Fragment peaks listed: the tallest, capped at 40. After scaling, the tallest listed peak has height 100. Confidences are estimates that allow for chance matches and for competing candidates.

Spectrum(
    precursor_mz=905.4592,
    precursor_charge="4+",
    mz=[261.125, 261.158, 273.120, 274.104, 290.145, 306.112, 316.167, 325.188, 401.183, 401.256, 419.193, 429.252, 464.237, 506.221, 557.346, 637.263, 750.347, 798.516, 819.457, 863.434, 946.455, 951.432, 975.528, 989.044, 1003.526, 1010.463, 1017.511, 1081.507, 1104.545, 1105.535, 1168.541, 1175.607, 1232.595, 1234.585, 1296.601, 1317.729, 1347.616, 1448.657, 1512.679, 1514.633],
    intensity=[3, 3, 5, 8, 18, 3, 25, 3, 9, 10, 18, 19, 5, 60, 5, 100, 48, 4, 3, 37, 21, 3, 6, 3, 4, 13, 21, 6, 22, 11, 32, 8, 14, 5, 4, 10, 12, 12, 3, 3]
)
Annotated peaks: 290.145 = y2 | 419.193 = y3 | 506.221 = y4 | 637.263 = y5 | 750.347 = y6 | 863.434 = y7 | 1010.463 = y8 | 1081.507 = y9 | 1168.541 = y10 | 1296.601 = y12 | 1512.679 = y14 | 557.346 = b5 | 798.516 = b7 | 273.120 = y2-NH3 | 401.183 = y3-H2O | 1017.511 = y9-CH4SO | 1104.545 = y10-CH4SO | 1232.595 = y12-CH4SO | 989.044 = b19-NH3^2 | 261.125 = int. PY | 261.158 = int. FI | 274.104 = int. TDG | 306.112 = int. SAM(ox) | 316.167 = int. PAF | 429.252 = int. PAFI
Best hit: LKPAFIKPYGTVTAANSSFLTDGASAM(ox)LIMSEDR - strong
Modified residues: oxidation on M27
Chemical formula: C160H256N40O51S2
Precursor error: -0.9 ppm
Share of listed intensity explained: 81%
Species: Mus musculus
Observed mass: 3617.808 Da
Order taken from the database: L1-F5, I6-K7, P8-L20, T21-D22, G23-A24, D33-R34

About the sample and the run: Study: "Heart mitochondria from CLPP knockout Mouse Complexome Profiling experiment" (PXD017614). This one is from Mus musculus. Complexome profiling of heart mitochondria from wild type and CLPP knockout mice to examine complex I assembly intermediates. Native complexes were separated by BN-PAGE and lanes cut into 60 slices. Experimental condition: material: heart mitochondria; extract: digitonin, BN-PAGE gel slices. The digesting enzyme was trypsin. MS instrument: Q Exactive. Processing: isotope clusters collapsed and converted to charge 1; other peaks left as measured.